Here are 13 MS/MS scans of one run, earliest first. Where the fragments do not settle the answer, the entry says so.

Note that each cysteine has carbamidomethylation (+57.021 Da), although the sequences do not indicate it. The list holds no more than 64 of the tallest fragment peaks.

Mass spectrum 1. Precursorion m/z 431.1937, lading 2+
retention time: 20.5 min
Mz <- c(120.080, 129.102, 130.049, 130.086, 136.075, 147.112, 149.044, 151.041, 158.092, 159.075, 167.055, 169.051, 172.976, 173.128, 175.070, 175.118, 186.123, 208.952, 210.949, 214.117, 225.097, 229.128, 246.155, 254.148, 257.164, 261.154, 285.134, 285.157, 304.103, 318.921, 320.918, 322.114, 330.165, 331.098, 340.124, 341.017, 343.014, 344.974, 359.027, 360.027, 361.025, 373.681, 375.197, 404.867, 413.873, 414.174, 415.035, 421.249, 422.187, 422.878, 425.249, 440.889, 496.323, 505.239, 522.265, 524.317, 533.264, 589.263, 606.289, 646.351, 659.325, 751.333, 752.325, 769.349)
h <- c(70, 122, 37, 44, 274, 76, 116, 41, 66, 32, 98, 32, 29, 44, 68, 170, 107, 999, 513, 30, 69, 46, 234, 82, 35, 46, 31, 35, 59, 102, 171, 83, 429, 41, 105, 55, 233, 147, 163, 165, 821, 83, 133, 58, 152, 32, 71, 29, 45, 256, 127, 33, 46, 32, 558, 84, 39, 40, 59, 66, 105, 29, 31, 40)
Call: DSHFEAR [99%]
Taxon: Mus musculus | Stretches of unproven order: none
Peak labels: imm(F) 120.080 | y1-NH3 158.092 | a2 175.070 | y1 175.118 | y2-NH3 229.128 | y2 246.155 | b3-H2O 322.114 | y5 2+ 330.165 | b3 340.124 | y6 2+ 373.681 | y3 375.197 | int. HFE 414.174 | parent-H2O 2+ 422.187 | y4-NH3 505.239 | y4 522.265 | y5 659.325

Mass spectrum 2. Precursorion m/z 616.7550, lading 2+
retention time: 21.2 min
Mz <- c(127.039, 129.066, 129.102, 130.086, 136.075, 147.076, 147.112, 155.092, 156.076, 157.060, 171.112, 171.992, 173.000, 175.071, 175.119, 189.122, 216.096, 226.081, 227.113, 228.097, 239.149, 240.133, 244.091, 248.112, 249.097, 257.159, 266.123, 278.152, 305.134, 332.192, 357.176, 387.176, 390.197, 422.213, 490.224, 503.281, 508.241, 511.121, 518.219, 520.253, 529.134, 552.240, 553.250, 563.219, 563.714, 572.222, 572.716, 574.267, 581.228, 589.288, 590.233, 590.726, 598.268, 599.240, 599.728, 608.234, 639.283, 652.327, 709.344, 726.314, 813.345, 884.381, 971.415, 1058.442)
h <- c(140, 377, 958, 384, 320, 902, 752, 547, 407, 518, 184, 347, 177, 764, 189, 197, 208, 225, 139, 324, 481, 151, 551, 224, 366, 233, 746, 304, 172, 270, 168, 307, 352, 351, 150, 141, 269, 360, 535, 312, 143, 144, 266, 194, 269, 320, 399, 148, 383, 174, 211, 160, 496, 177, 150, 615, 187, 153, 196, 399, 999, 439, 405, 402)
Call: SSSSASSMTEMK [99%]
Taxon: Mus musculus | Stretches of unproven order: T9-E10
Peak labels: y1-H2O 129.102 | y1-NH3 130.086 | a2 147.076 | y1 147.112 | b2-H2O 157.060 | b2 175.071 | b3-H2O 244.091 | y2 278.152 | y4 508.241 | y5 639.283 | y6 726.314 | y7 813.345 | y8 884.381 | y9 971.415 | y10 1058.442

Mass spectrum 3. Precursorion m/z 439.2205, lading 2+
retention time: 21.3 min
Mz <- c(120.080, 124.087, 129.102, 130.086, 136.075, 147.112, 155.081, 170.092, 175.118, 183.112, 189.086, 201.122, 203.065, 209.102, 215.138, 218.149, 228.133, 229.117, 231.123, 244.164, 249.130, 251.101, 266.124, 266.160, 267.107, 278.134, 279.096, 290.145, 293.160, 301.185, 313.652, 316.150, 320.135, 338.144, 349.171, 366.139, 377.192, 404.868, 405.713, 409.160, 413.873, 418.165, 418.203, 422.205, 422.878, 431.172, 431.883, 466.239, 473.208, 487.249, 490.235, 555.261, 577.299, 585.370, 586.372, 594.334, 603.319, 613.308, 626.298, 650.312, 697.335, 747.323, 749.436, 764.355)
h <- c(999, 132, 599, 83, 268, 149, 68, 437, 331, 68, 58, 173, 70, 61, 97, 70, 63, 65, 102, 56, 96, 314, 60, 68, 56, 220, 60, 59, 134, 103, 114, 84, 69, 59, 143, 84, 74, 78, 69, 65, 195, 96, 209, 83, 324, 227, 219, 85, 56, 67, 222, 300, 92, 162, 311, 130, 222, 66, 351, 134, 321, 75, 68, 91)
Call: LNYGEGPK [90%]
Taxon: Mus musculus | Stretches of unproven order: G4-E5
Peak labels: y1-H2O 129.102 | y1-NH3 130.086 | imm(Y) 136.075 | y1 147.112 | b2 228.133 | y2 244.164 | y3 301.185 | y5 487.249 | y6 650.312 | y7-NH3 747.323 | y7 764.355

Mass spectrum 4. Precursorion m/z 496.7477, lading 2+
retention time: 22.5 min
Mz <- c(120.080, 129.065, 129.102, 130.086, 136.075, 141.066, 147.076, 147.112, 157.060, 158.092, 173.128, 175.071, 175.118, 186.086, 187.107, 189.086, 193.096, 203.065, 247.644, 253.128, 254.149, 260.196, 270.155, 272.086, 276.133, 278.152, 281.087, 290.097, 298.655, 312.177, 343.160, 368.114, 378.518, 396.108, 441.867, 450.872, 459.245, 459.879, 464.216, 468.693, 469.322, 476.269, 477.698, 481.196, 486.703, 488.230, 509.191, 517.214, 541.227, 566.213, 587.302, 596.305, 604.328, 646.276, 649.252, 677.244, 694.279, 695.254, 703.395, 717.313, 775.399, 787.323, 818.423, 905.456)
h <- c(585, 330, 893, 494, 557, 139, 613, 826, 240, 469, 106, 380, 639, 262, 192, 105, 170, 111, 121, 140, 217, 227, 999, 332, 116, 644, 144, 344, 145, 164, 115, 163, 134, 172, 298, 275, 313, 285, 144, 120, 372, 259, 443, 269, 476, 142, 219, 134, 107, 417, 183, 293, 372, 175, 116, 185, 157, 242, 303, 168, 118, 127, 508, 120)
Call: SSDVQSELK [99%]
Taxon: Mus musculus | Stretches of unproven order: S6-E7
Peak labels: y1-H2O 129.102 | y1-NH3 130.086 | a2 147.076 | y1 147.112 | b2-H2O 157.060 | b2 175.071 | y2 260.196 | b3-H2O 272.086 | b3 290.097 | int. DVQ 343.160 | y4-NH3 459.245 | y4 476.269 | parent-NH3 2+ 488.230 | y5-NH3 587.302 | y5 604.328 | y6 703.395 | y7 818.423 | y8 905.456

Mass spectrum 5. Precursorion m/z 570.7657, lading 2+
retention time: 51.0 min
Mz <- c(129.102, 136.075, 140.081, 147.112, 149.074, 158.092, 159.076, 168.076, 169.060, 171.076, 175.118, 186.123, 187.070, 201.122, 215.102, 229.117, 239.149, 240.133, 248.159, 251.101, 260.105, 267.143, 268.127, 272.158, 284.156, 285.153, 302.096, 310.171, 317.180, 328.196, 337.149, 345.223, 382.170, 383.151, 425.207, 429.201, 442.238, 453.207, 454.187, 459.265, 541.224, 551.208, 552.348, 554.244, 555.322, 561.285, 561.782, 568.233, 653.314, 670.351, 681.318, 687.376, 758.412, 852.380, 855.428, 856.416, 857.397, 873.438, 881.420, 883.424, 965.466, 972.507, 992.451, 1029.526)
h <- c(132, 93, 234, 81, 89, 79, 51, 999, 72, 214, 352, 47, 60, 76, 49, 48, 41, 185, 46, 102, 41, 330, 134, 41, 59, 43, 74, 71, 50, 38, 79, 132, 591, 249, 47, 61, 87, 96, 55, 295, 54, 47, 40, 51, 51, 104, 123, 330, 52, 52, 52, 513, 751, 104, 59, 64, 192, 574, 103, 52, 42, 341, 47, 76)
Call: MQDLVEDYK [90%]
Stretches of unproven order: M1-Q2, D3-L4
Peak labels: y1-H2O 129.102 | imm(Y) 136.075 | y1 147.112 | b2 260.105 | y2 310.171 | y3 425.207 | y4 554.244 | y5 653.314 | y7 881.420 | y8-NH3 992.451

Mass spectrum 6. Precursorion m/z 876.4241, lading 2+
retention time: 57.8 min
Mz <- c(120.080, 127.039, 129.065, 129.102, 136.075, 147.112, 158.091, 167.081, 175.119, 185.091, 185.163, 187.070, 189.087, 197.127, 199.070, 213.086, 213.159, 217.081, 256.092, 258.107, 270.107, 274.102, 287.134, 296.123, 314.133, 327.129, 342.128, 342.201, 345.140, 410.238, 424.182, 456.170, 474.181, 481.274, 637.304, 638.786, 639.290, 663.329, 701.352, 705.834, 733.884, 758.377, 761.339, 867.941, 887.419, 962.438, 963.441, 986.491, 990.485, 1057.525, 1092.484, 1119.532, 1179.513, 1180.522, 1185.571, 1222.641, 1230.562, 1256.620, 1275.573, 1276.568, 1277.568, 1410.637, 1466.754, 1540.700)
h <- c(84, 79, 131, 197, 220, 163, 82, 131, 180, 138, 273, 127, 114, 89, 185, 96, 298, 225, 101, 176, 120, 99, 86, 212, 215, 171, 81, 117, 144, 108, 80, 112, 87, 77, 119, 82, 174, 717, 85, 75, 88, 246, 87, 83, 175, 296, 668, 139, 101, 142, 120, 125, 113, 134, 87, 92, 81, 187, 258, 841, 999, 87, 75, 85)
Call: LVEYQEEGDKDWIK [80%]
Peak labels: y1-H2O 129.102 | imm(Y) 136.075 | y1 147.112 | a2 185.163 | b2 213.159 | b3 342.201 | y11 2+ 705.834 | y12-H2O 2+ 761.339 | y8 990.485 | y9 1119.532 | y10-NH3 1230.562 | y11 1410.637

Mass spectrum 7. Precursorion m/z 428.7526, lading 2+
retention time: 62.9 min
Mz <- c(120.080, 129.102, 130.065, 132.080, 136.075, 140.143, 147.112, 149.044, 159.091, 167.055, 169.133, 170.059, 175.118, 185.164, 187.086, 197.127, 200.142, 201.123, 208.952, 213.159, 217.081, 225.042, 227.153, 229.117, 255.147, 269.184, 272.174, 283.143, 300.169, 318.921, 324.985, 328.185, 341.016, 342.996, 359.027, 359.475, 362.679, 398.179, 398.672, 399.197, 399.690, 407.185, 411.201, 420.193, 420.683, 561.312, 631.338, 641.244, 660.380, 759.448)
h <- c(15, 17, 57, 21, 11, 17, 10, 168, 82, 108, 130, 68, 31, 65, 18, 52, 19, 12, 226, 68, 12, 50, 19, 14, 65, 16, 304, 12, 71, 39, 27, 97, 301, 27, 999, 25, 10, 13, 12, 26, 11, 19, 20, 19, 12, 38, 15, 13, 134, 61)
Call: PVVSWLR [70%]
Peak labels: imm(W) 159.091 | a2 169.133 | y1 175.118 | b2 197.127 | y4 561.312 | y5 660.380 | y6 759.448

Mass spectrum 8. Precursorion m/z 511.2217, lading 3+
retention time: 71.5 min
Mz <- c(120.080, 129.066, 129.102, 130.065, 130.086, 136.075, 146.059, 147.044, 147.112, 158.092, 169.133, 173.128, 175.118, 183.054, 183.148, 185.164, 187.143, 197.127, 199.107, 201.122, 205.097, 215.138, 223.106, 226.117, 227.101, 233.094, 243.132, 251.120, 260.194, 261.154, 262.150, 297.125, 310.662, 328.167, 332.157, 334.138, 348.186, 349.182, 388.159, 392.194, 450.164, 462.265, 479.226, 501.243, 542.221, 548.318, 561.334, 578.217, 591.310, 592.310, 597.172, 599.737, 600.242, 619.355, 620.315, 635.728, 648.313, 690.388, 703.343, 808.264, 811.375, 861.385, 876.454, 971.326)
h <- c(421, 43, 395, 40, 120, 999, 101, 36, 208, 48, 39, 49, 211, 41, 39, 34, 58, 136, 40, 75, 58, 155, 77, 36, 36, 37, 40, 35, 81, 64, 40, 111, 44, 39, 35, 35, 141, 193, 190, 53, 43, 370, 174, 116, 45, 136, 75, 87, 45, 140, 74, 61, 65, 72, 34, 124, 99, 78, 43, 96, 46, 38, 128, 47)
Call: GGDDLDPNYVLSSR plus an aluminium ion in place of three protons (+23.958 Da), site not determined [90%]
Peak labels: imm(Y) 136.075 | y1-NH3 158.092 | y1 175.118 | y2 262.150 | y3-NH3 332.157 | y3 349.182 | y4 462.265 | y5 561.334 | b6 597.172 | b8 808.264 | b9 971.326

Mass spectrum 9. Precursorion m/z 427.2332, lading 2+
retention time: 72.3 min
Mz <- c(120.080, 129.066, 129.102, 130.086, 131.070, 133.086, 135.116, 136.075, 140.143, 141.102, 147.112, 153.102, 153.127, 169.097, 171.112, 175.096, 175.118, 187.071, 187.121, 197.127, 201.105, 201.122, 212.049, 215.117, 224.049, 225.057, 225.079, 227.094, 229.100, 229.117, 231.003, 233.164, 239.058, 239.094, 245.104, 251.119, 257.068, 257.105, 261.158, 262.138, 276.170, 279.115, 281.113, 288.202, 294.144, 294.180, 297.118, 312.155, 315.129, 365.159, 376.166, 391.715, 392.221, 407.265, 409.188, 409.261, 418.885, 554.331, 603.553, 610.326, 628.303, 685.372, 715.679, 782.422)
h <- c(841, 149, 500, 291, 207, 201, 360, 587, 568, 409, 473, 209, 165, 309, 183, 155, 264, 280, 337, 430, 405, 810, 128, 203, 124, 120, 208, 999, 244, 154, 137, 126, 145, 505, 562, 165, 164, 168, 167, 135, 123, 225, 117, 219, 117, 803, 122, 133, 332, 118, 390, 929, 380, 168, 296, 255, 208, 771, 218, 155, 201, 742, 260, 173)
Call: APMFIFK [99%]
Taxon: Mus musculus | Stretches of unproven order: none
Peak labels: imm(F) 120.080 | y1-H2O 129.102 | y1-NH3 130.086 | a2 141.102 | y1 147.112 | b2 169.097 | y2-H2O 276.170 | y2 294.180 | int. PMF 376.166 | y6 2+ 391.715 | y3 407.265 | y4 554.331 | y5 685.372 | y6 782.422

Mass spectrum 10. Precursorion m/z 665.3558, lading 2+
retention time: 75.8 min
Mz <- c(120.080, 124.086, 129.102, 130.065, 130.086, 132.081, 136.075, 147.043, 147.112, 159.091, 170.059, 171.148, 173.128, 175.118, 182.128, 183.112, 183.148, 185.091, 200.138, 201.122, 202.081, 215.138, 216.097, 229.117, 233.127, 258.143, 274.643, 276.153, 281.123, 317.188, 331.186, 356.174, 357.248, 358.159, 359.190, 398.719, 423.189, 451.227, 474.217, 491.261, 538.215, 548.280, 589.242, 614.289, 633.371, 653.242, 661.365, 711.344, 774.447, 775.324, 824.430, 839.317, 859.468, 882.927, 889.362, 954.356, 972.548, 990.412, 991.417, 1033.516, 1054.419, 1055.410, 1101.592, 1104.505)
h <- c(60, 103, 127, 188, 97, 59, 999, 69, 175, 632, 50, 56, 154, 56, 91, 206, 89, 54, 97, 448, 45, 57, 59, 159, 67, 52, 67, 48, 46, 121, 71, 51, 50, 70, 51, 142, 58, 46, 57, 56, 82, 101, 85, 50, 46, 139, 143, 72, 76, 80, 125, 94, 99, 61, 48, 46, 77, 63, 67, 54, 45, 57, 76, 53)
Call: DIELSEHFLVK [65%]
Peak labels: imm(F) 120.080 | y1-H2O 129.102 | y1-NH3 130.086 | y1 147.112 | a2 201.122 | b2 229.117 | b3 358.159 | y7 859.468 | y8 972.548 | y9 1101.592

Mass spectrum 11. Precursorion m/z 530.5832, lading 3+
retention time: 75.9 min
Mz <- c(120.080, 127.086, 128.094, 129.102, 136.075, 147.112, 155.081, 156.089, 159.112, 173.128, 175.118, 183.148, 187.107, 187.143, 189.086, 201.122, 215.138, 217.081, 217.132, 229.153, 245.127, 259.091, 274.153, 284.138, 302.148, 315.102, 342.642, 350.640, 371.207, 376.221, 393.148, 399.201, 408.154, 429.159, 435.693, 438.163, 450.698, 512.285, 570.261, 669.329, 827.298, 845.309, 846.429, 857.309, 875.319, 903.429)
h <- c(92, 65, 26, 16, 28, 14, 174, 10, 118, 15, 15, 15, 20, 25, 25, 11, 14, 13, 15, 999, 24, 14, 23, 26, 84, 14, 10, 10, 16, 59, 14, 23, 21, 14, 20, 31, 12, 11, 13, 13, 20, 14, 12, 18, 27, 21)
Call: SEEEIVSFVEEHR [70%]
Peak labels: imm(F) 120.080 | y1 175.118 | a2 189.086 | b2 217.081 | y4 570.261 | y5 669.329 | y7 903.429

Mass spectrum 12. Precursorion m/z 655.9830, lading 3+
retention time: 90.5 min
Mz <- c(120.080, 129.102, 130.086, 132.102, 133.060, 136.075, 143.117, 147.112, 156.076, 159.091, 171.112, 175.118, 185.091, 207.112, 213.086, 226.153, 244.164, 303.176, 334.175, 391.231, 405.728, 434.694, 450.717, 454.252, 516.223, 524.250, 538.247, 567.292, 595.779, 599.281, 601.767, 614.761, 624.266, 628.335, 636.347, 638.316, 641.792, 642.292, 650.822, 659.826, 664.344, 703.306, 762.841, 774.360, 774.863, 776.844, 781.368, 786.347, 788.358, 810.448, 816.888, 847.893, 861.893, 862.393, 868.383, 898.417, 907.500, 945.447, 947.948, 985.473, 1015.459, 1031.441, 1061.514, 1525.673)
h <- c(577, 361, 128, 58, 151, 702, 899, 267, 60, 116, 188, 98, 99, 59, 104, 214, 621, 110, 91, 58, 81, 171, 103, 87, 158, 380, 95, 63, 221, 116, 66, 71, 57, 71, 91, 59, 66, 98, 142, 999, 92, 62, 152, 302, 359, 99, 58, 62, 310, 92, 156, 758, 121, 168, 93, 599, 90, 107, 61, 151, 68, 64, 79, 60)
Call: AVYAQDPLYPPGPPAFPK + a calcium ion in place of two protons (+37.947 Da) (site open) [90%]
Taxon: Mus musculus
Peak labels: imm(F) 120.080 | y1-H2O 129.102 | y1-NH3 130.086 | imm(Y) 136.075 | a2 143.117 | y1 147.112 | b2 171.112 | y2-H2O 226.153 | y2 244.164 | b3 334.175 | y3 391.231 | y8 2+ 405.728 | y9 2+ 454.252 | int. PGPPAF 567.292 | y16 3+ 599.281 | y14 2+ 781.368 | y8 810.448 | y15 2+ 816.888 | y16 2+ 898.417 | y9 907.500 | y17 2+ 947.948

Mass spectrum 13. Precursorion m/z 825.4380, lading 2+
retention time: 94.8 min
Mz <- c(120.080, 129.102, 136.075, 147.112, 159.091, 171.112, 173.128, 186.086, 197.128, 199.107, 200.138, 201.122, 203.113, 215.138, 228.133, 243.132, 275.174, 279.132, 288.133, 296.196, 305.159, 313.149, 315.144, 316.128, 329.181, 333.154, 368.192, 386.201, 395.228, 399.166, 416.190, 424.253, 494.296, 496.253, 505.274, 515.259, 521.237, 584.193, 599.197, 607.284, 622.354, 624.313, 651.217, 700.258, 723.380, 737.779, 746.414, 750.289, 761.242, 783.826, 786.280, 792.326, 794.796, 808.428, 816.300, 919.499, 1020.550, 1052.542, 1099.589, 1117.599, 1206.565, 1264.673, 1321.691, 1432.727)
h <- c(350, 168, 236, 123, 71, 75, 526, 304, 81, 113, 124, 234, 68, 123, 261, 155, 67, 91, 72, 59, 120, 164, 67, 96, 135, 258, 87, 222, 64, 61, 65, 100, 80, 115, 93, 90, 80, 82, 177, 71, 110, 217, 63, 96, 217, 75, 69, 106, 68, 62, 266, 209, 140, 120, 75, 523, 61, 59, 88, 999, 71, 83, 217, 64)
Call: TVQGFPTPVVQWYK [99%]
Taxon: Mus musculus | Stretches of unproven order: T1-V2, P8-V9, W12-Y13
Peak labels: imm(F) 120.080 | y1-H2O 129.102 | imm(Y) 136.075 | y1 147.112 | imm(W) 159.091 | int. PT-CO 171.112 | a2 173.128 | int. QG 186.086 | int. PV 197.128 | int. PT 199.107 | int. VQ-CO 200.138 | b2 201.122 | int. VQ 228.133 | int. PVV 296.196 | int. QW 315.144 | b3 329.181 | int. QGF 333.154 | b4-H2O 368.192 | b4 386.201 | int. PTPV 395.228 | int. PVVQ 424.253 | int. PTPVV 494.296 | y3 496.253 | b5-H2O 515.259 | y4-NH3 607.284 | int. PTPVVQ 622.354 | y4 624.313 | y5 723.380 | y7 919.499 | y8 1020.550 | y9-H2O 1099.589 | y9 1117.599 | y10 1264.673 | y11 1321.691 | y12-NH3 1432.727

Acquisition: The material is from Mus musculus. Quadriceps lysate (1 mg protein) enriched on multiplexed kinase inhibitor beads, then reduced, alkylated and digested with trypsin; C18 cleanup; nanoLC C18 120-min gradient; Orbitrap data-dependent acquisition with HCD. Recorded for this sample: strain: C57BL/6J; material: quadriceps muscle; extract: multiplexed kinase inhibitor bead enrichment. The proteins underwent trypsin digestion. Peptides were fragmented with HCD and the spectra were recorded on Q Exactive HF.